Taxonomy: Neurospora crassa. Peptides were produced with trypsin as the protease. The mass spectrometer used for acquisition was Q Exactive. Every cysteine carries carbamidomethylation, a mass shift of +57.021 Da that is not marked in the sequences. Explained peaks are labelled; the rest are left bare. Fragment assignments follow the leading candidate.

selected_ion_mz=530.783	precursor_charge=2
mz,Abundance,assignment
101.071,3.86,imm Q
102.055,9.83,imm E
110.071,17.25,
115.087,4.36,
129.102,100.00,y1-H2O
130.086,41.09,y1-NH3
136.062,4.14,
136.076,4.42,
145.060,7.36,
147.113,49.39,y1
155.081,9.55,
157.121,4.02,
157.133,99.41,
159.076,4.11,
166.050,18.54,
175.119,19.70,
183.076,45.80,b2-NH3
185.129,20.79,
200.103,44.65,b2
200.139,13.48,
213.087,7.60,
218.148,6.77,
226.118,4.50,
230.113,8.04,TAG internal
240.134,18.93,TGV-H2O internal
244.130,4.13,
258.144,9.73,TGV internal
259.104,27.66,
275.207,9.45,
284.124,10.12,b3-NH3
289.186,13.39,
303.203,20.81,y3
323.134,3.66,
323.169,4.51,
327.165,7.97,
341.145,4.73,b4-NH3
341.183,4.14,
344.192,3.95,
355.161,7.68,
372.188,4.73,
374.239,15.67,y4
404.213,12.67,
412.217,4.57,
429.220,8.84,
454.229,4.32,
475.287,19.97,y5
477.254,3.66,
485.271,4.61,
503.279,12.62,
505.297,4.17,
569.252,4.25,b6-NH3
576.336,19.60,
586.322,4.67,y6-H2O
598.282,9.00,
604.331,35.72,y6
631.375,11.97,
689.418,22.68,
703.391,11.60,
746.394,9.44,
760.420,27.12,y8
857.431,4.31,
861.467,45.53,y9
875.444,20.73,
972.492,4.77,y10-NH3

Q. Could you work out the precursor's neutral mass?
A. 1059.551 Da, obtained as 2 × (m/z − 1.00728).

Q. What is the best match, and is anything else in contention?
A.
1. AQTGVETAGVK (prob. 0.99)

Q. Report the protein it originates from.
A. Probable electron transfer flavoprotein subunit beta (NCU07733, Q7S8Q8), residues 25 to 35.

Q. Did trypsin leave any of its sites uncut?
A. There are none.